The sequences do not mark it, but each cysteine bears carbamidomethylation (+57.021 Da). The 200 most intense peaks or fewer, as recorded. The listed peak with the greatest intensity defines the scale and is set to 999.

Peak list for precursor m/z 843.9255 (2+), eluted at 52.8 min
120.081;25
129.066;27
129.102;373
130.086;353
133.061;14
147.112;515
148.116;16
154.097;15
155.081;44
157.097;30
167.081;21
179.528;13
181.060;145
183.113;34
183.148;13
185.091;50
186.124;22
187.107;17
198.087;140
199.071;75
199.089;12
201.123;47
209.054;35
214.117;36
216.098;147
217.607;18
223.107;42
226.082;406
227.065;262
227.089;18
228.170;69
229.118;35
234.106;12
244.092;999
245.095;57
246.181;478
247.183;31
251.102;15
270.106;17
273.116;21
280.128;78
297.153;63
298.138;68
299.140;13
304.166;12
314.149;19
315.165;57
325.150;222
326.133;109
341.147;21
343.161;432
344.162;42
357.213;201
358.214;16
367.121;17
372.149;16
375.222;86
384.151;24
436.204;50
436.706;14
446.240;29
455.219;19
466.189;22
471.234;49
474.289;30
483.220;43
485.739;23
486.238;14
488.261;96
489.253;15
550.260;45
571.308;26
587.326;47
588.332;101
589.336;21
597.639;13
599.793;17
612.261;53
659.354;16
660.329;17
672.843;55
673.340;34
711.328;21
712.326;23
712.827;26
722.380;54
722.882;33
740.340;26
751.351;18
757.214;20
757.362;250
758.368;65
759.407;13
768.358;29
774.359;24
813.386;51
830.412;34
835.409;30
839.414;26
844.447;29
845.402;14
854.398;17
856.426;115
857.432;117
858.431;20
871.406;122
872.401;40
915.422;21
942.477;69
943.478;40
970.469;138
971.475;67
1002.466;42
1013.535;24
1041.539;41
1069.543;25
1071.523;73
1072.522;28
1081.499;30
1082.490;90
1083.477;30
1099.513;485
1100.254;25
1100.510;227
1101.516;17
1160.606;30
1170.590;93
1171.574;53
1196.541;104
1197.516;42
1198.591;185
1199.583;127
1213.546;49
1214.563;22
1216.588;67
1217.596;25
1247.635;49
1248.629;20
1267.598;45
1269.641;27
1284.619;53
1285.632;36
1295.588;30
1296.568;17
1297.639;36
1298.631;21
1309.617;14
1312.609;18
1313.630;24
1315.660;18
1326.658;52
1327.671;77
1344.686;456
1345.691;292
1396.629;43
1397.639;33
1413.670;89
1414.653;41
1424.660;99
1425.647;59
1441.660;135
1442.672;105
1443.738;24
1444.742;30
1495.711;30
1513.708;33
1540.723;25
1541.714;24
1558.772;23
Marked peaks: 147.112 is y1; 246.181 is y2; 375.222 is y3; 474.289 is y4; 588.332 is y5; 857.432 is y8; 1013.535 is y9; 1160.606 is y10; 1247.635 is y11; 1344.686 is y12; 672.843 is y12++; 722.380 is y13++; 1558.772 is y14; 244.092 is b2; 343.161 is b3; 830.412 is b7; 1099.513 is b10; 550.260 is b10++; 1213.546 is b11; 1441.660 is b13; 1540.723 is b14; 129.102 is y1-H2O; 130.086 is y1-NH3; 228.170 is y2-H2O; 357.213 is y3-H2O; 571.308 is y5-NH3; 839.414 is y8-H2O; 1327.671 is y12-NH3; 226.082 is b2-H2O; 227.065 is b2-NH3; 325.150 is b3-H2O; 326.133 is b3-NH3; 813.386 is b7-NH3; 1081.499 is b10-H2O; 1082.490 is b10-NH3; 1196.541 is b11-NH3; 1295.588 is b12-NH3; 712.326 is b13-H2O++; 712.827 is b13-NH3++; 216.098 is a2; 315.165 is a3; 1071.523 is a10; 1413.670 is a13; 835.409 is p-NH3++; 155.081 is PG internal; 157.097 is PS-CO internal; 167.081 is PS-H2O internal; 185.091 is PS internal; 186.124 is NV-CO internal; 201.123 is VE-CO internal; 214.117 is NV internal; 229.118 is VE internal; 270.106 is PGD internal; 384.151 is PGDN internal; 483.220 is PGDNV internal; 488.261 is PSFR internal; 612.261 is PGDNVE internal; 120.081 is F immonium; 148.116 is y1 iso1; 245.095 is b2 iso1; 247.183 is y2 iso1; 344.162 is b3 iso1; 358.214 is y3-H2O iso1; 589.336 is y5 iso1; 673.340 is y12++ iso1; 722.882 is y13++ iso1; 858.431 is y8 iso1; 1072.522 is a10 iso1; 1100.510 is b10 iso1; 1101.516 is b10 iso2; 1248.629 is y11 iso1; 1345.691 is y12 iso1; 1442.672 is b13 iso1; 1541.714 is b14 iso1
Proposed sequence: QDVPSFRPGDNVEVK - 99%
Mods: none; Molecular formula: C73H115N21O25; Calculated monoisotopic mass: 1685.8373 Da; Mass error: -0.5 ppm; Intensity explained: 68%; Backbone bonds with an ion: 12 of 14; Measured neutral mass: 1685.836 Da; Order taken from the database: P8-D10

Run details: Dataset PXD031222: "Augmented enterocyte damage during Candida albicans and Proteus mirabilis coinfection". The study covers Candida albicans and Proteus mirabilis HI4320. The sample: strain: HI4320; medium: KBM cell culture medium; treatment: none (unconditioned medium); time: 5 h. Protease: trypsin. Recorded on Q Exactive HF.